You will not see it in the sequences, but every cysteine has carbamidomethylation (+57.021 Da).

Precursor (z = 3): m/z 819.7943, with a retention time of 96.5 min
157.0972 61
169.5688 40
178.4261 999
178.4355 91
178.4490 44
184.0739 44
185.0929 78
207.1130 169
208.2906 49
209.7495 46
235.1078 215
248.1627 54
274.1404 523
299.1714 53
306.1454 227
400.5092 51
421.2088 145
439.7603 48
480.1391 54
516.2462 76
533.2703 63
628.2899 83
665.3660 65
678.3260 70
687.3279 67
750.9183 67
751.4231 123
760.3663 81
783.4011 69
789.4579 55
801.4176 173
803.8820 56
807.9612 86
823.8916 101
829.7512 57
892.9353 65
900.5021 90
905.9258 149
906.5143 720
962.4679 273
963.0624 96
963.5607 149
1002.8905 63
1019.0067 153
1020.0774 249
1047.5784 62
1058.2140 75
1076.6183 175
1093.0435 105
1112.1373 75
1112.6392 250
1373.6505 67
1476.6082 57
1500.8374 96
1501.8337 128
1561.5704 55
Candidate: SFALNLPTLPEVKFPEVDVLTK (confidence 0.90)
PTMs: none | Formula: C116H185N25O33 | Matched intensity: 37% | Bonds covered: 9 of 21 | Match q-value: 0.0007 | Protein match: Apolipoprotein B-100 (APOB, P04114) | Position in protein: 3778-3799 | Observed mass: 2456.361 Da
Fragment assignments:
mz,ion
207.1130,a2
235.1078,b2
248.1627,y2
299.1714,ALN internal
306.1454,b3
516.2462,b5-NH3
533.2703,b5
750.9183,y13²⁺
900.5021,y8
906.5143,y16²⁺
963.0624,y17²⁺
963.5607,y17²⁺ 13C
1020.0774,y18²⁺
1047.5784,y9
1076.6183,y19²⁺
1112.1373,y20²⁺
1500.8374,y13
1501.8337,y13 13C

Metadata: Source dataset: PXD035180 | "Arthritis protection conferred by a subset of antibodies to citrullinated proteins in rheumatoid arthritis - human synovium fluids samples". Sample species: Homo sapiens. Digested with trypsin. MS instrument: Orbitrap Fusion Lumos | fragmentation: HCD.